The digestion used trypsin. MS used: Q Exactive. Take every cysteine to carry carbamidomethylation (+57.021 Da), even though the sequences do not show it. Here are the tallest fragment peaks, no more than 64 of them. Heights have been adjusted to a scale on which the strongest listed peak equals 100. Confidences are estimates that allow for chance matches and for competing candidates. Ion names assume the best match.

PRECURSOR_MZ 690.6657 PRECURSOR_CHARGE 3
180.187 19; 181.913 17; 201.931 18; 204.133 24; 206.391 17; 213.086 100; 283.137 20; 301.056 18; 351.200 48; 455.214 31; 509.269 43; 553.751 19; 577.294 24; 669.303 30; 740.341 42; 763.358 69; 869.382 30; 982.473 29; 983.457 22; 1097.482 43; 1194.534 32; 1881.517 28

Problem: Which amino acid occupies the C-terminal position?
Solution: Lysine (K).

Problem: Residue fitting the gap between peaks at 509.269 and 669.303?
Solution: The separation is 160.034, consistent with cysteine (C) with carbamidomethylation at residue mass 160.031.

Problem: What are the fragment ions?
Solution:
* 213.086 = PD internal
* 763.358 = b7
* 351.200 = y3
* 509.269 = y5
* 1097.482 = y10
* 740.341 = y7
* 1194.534 = y11
* 455.214 = PDLE internal
* 669.303 = y6
* 869.382 = y8
* 982.473 = y9
* 204.133 = y2
* 577.294 = b5
* 283.137 = b3-H2O

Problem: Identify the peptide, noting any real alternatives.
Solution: DKGYIADIPDLEACSAFGK, probability 99%

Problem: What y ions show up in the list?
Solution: y2, y3, y5, y6, y7, y8, y9, y10 and y11.

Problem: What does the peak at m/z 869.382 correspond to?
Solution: Identity of m/z 869.382: y8 - the last 8 residues (EACSAFGK), charge 1+.

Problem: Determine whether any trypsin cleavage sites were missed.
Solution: 1 in total, after K2.

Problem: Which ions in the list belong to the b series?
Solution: b5 and b7.